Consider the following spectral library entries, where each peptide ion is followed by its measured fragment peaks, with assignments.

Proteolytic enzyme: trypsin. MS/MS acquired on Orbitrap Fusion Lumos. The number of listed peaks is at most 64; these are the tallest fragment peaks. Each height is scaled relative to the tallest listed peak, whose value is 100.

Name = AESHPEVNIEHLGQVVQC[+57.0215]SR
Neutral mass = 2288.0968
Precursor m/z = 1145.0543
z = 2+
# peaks
110.071 [28%] = Imm-H; 136.086 [4%]; 164.081 [6%]; 175.119 [5%] = y1; 179.092 [6%]
197.103 [15%] = int SH-CO; 225.098 [9%] = int SH; 227.102 [7%] = int PE; 235.118 [3%] = int HP; 262.151 [3%] = y2
293.122 [5%]; 326.172 [6%] = int PEV; 379.171 [10%]; 382.135 [4%]; 397.182 [31%] = a4
407.167 [17%] = b4-H2O; 422.182 [8%] = y3; 425.177 [36%] = b4; 440.213 [11%] = int PEVN; 550.240 [15%] = y4
553.301 [6%] = int PEVNI; 623.277 [7%] = a6; 649.305 [12%] = y5; 651.271 [16%] = b6; 682.344 [5%] = int PEVNIE
722.345 [10%] = a7; 748.373 [10%] = y6; 750.338 [11%] = b7; 770.388 [3%] = y13++; 819.399 [9%]
819.922 [3%] = y14++; 864.381 [15%] = b8; 876.436 [7%] = y7; 932.494 [5%]; 932.971 [39%] = y16++
933.459 [80%] = y8; 977.470 [9%] = b9; 1046.539 [34%] = y9; 1106.505 [11%] = b10; 1136.070 [5%]
1136.543 [12%] = prec-NH3++; 1137.024 [4%]; 1166.561 [5%] = y10-NH3; 1183.598 [46%] = y10; 1216.622 [3%]
1243.563 [8%] = b11; 1312.639 [41%] = y11; 1356.651 [7%] = b12; 1425.724 [15%] = y12; 1522.740 [6%] = y13-NH3
1539.767 [33%] = y13; 1541.718 [3%] = b14; 1638.830 [12%] = y14; 1767.864 [5%] = y15; 1828.895 [5%]
1847.908 [9%] = y16-NH3; 1864.937 [25%] = y16; 1865.916 [16%]; 1983.983 [11%] = y17-H2O; 2001.999 [10%] = y17
2070.979 [3%]; 2089.021 [13%] = y18; 2254.071 [3%]; 2289.098 [100%] = prec
$$$$
Conf.: 0.99